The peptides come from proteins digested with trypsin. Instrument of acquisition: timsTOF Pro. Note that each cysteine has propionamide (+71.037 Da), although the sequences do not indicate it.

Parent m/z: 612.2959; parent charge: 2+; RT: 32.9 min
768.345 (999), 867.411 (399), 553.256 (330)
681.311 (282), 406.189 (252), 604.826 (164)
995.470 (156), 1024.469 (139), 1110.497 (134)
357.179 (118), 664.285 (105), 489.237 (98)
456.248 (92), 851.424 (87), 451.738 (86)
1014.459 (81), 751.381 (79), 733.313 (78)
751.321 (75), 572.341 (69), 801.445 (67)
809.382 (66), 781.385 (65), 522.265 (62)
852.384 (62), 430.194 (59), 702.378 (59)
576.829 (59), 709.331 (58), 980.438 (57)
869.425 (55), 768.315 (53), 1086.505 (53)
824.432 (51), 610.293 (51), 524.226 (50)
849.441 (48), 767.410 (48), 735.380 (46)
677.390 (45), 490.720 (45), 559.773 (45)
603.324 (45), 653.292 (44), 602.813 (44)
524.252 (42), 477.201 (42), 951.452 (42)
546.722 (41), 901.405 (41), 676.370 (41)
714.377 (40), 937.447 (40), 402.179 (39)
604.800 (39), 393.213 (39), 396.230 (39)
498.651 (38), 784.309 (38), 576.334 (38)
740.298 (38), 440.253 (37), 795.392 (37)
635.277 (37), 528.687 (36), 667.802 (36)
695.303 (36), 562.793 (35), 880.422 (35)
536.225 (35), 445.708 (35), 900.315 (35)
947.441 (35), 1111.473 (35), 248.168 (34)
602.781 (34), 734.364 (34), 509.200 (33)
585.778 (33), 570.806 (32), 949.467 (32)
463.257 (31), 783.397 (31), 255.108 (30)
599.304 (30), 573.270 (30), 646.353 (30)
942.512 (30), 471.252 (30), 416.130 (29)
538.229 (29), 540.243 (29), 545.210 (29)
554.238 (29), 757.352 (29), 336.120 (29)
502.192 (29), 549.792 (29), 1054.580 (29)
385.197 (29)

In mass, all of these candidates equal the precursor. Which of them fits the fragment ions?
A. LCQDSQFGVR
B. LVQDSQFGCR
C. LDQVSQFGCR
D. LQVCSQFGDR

C fits best. Compare the matched b and y ions: 1 for A, 6 for B, 9 for C and 2 for D.

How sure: very high
Peak labels:
b3 357.18
y3 406.19
int DQVS 430.19
b4 456.25
y8-H2O++ 489.24
y4-NH3 536.23
y4 553.26
y5-NH3 664.29
y5 681.31
y6-NH3 751.32
y6 768.35
y7 867.41
y8 995.47
y9 1110.50